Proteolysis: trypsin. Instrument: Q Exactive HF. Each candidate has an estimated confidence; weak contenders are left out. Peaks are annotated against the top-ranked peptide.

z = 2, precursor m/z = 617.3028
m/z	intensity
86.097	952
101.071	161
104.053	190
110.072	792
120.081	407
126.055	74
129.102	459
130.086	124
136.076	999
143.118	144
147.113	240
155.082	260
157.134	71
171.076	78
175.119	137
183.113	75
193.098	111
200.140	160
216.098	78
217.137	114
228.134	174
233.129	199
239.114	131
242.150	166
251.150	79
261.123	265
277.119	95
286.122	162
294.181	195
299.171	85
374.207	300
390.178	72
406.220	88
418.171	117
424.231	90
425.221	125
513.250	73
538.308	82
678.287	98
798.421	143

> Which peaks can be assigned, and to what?
* 86.10 = L/I immonium
* 101.07 = a1
* 104.05 = M immonium
* 120.08 = F immonium
* 129.10 = y1-H2O
* 130.09 = y1-NH3
* 136.08 = Y immonium
* 147.11 = y1
* 216.10 = b2
* 233.13 = int. YP-CO
* 261.12 = int. YP
* 294.18 = y2
* 374.21 = int. PYL
* 418.17 = b4-H2O
* 425.22 = y3
* 538.31 = y4
* 678.29 = b6-H2O
* 798.42 = y6

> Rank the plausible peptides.
  QSGYPYLMFK (prob. 99%)

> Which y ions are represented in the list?
y1, y2, y3, y4 and y6.

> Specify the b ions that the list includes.
b2.

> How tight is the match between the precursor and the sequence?
With a calculated m/z of 617.3023, the error comes to +0.9 ppm.

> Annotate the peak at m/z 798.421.
The peak at m/z 798.421 comes from y6, that is, the last 6 residues (PYLMFK), charge 1+.